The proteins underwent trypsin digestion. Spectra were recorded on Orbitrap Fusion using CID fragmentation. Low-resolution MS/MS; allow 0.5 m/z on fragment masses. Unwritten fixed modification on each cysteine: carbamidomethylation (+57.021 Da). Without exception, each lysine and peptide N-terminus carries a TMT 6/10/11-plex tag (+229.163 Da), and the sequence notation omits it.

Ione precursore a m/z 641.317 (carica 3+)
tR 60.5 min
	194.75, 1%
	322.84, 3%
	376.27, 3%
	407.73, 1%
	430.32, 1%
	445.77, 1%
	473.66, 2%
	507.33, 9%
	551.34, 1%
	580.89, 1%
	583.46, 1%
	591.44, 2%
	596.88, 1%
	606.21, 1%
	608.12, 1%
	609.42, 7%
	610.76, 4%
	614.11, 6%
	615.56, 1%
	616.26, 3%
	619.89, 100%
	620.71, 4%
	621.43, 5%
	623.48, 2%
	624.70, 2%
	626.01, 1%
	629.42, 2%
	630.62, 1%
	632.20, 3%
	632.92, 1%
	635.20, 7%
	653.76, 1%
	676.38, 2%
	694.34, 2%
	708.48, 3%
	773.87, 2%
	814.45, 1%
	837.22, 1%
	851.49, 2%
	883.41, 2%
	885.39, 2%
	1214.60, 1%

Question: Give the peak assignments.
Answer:
376.27  y1 +K
507.33  y2 +M
322.84  y3++ +H
616.26  b4
708.48  b11++
773.87  b12++ +M

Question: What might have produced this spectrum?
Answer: AEADNCM(ox)AGLHMK (99%)

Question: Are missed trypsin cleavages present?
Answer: None.

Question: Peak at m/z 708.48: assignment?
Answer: Peak at m/z 708.48, assigned b11++: the first 11 residues (AEADNCMAGLH), charge 2+.

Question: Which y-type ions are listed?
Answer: y1, y2 and y3.

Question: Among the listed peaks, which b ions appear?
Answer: b4, b11 and b12.